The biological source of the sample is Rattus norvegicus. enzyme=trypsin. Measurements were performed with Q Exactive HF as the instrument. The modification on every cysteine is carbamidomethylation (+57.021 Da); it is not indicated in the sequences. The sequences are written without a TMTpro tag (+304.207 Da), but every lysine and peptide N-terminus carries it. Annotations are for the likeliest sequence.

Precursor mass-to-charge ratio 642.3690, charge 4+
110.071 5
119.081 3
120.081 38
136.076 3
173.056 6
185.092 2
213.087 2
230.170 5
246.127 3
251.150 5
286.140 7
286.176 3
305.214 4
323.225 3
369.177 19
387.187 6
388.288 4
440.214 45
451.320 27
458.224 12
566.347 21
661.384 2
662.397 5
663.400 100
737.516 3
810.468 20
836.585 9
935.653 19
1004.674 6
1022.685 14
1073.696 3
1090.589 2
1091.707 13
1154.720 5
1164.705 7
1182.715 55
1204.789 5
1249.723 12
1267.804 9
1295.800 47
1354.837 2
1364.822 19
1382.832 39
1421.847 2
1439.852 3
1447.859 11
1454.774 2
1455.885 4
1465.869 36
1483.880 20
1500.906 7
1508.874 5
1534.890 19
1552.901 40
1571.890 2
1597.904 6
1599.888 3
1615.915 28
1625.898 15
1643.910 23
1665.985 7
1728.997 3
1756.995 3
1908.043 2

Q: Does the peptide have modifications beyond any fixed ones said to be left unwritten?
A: No reportable modification.

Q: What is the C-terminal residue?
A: Lysine, i.e. K.

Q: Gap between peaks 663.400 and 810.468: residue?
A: Gap 147.068: phenylalanine (F), residue mass 147.068.

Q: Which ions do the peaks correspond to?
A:
F immonium: 120.08
internal-PD-CO: 185.09
internal-PD: 213.09
internal-VVS: 286.18
whole tag: 305.21
y1: 451.32
y2: 566.35
y3: 663.40
b1: 737.52
y4: 810.47
b2: 836.59
b3: 935.65
b4-H2O: 1004.67
b4: 1022.69
a5: 1154.72
b5-H2O: 1164.71
b5: 1182.72
a6: 1267.80
b6: 1295.80
a7: 1354.84
b7-H2O: 1364.82
b7: 1382.83
a8: 1455.89
b8-H2O: 1465.87
b8: 1483.88
a9: 1615.92
b9-H2O: 1625.90
b9: 1643.91
a10: 1729.00
b10: 1757.00

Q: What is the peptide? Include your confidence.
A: KVVSCLSTCIFPDK (near certain, 99%)

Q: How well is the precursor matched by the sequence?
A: The expected m/z is 642.3693, making the error -0.4 ppm.

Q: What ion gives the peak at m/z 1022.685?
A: Assignment for m/z 1022.685: b4, i.e. the first 4 residues (KVVS), charge 1+.

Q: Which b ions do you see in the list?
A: b1, b2, b3, b4, b5, b6, b7, b8, b9 and b10.

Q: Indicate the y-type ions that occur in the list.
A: y1, y2, y3 and y4.